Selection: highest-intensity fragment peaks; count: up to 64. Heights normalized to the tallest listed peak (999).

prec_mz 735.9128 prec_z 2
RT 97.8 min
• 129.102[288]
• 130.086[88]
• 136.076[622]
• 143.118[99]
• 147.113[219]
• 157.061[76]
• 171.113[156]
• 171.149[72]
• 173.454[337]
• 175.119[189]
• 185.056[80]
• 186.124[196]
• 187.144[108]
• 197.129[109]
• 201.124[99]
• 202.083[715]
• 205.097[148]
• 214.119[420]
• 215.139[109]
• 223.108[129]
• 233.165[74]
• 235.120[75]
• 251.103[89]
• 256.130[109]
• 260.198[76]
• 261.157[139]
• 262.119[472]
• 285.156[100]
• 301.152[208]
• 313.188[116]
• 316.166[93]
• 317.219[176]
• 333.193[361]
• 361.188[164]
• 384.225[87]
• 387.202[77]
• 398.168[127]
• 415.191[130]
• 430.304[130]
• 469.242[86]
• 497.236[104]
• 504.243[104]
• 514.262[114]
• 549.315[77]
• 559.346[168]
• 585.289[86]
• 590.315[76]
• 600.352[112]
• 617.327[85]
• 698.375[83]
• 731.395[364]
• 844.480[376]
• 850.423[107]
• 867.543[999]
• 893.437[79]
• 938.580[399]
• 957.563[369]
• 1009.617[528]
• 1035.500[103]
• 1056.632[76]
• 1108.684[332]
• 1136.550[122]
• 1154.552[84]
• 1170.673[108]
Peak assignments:
- y1+, 147.113
- y2+, 260.198
- y3+, 317.219
- y4+, 430.304
- y5+, 559.346
- y7+, 731.395
- y8+, 844.480
- y9+, 957.563
- y10+, 1056.632
- y11+, 1170.673
- b2+, 202.083
- b3+, 301.152
- b4+, 415.191
- b5+, 514.262
- y1-H2O+, 129.102
- y1-NH3+, 130.086
- b2-NH3+, 185.056
- b4-NH3+, 398.168
- b5-NH3+, 497.236
- a4+, 387.202
- VNV internal, 313.188
Candidate peptides:
1. SNVNVILGDELGIK | confident
Chemical formula: C64H111N17O22
Calculated mass: 1469.8090 Da
Precursor error: +1.4 ppm
Bonds covered: 11 of 13
Protein: Heat-inducible transcription repressor HrcA (hrcA, Q8RH08)
Residues: 278-291
Organism: Fusobacterium nucleatum
Precursor neutral mass: 1469.811 Da
Order not shown by the fragments: S1-N2, G8-D9
Looks chimeric with: FGGVVAAPVVGNIIR [z=2] - y1+ 175.119, b2+ 205.097, b3+ 262.119, b4+ 361.188, y8+ 867.543, y9+ 938.580, y10+ 1009.617, y11+ 1108.684

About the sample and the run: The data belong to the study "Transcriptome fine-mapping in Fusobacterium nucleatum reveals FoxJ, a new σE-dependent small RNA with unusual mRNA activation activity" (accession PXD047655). Biological source: Fusobacterium nucleatum subsp. nucleatum ATCC 23726. Proteins were digested with trypsin. Spectra from Orbitrap Fusion, fragmentation method HCD.